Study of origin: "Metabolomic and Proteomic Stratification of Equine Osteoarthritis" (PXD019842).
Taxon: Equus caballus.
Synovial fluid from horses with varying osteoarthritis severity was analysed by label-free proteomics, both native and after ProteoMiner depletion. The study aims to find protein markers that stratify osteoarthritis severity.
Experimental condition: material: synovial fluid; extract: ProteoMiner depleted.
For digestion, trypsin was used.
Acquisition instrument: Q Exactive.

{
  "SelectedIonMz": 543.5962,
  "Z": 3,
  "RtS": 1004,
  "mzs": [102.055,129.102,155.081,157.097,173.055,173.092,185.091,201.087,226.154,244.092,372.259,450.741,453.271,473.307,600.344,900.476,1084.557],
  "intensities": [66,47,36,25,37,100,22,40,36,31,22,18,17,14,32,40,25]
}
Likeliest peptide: AEDGATPSPSNETPKK (highly likely, 90%)
Modifications: none; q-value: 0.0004; Observed mass: 1627.767 Da; Order not shown by the fragments: A1-E2, D3-T6, P7-S8, P9-E12, P14-K16
Peak identities: 102.055 is imm(E), 129.102 is y1-18, 157.097 is internal-PS-28, 173.055 is internal-DG, 173.092 is a2, 185.091 is internal-PS, 201.087 is b2, 226.154 is internal-PK, 244.092 is internal-NE, 372.259 is y3, 450.741 is y8^2+, 473.307 is y4, 900.476 is y8, 1084.557 is y10